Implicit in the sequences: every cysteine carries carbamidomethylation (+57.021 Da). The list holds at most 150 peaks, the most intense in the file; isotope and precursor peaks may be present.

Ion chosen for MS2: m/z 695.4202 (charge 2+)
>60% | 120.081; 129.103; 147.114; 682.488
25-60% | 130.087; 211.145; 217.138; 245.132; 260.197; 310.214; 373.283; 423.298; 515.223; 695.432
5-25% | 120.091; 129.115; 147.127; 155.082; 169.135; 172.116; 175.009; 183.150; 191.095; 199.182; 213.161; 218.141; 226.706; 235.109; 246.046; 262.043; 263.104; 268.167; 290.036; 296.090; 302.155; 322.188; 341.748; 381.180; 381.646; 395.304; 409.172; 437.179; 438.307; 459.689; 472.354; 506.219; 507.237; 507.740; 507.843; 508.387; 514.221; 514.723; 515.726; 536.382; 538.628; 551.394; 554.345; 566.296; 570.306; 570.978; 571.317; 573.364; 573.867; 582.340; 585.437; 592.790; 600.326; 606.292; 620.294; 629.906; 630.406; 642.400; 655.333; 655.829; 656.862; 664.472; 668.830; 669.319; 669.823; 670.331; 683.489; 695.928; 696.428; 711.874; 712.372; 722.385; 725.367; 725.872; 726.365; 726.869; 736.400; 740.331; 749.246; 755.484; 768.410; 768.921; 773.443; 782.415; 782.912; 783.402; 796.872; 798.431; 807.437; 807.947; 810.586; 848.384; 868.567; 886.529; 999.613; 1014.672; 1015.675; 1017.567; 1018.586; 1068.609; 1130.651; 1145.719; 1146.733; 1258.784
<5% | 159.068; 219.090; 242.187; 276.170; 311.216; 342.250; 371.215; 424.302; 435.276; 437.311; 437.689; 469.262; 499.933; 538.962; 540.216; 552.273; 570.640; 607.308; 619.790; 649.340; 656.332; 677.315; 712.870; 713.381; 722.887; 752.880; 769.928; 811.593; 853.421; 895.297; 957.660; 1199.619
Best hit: MLMGFKPLVLLK
Assignment confidence: confident
Elemental formula: C67H116N14O13S2
Theoretical neutral mass: 1388.8288 Da
Precursor error: -2.1 ppm
Backbone bonds with an ion: 11 of 11
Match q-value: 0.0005
Source protein: X-ray repair cross-complementing protein 6 (XRCC6, P12956)
Neutral mass: 1388.826 Da
Assignments: 120.081 is Imm-F | 129.103 is y1-H2O | 130.087 is y1-NH3 | 147.114 is y1 | 217.138 is a2 | 218.141 is a2 13C | 242.187 is y2-H2O | 245.132 is b2 | 260.197 is y2 | 302.155 is internal LMG | 310.214 is internal PLV | 311.216 is internal PLV 13C | 341.748 is y6++ | 342.250 is y6++ 13C | 373.283 is y3 | 423.298 is internal PLVL | 424.302 is internal PLVL 13C | 438.307 is internal KPLV | 472.354 is y4 | 507.843 is y9++ | 536.382 is internal PLVLL | 573.364 is y10++ | 573.867 is y10++ 13C | 585.437 is y5 | 629.906 is y11++ | 630.406 is y11++ 13C | 682.488 is y6 | 683.489 is y6 13C | 810.586 is y7 | 811.593 is y7 13C | 957.660 is y8 | 1014.672 is y9 | 1015.675 is y9 13C | 1017.567 is b9 | 1130.651 is b10 | 1145.719 is y10

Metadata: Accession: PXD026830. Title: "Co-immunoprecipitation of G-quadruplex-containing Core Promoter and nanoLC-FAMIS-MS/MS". Species of origin: Homo sapiens. The study asks how G-quadruplex structures in core promoter DNA influence transcription by identifying nuclear proteins that bind a biotin-labeled G4-forming core promoter DNA. Pull-downs with HEK293T nuclear extract were done with or without the G4-stabilizing ligand TMPyP4 (20 µM). Conditions of this sample: strain: HEK293T; material: nuclear extract; extract: pull-down with biotinylated G4-containing core promoter DNA; treatment: vehicle (DMSO). Protease used: trypsin. Instrument used: Orbitrap Exploris 480. Fragmentation used: HCD.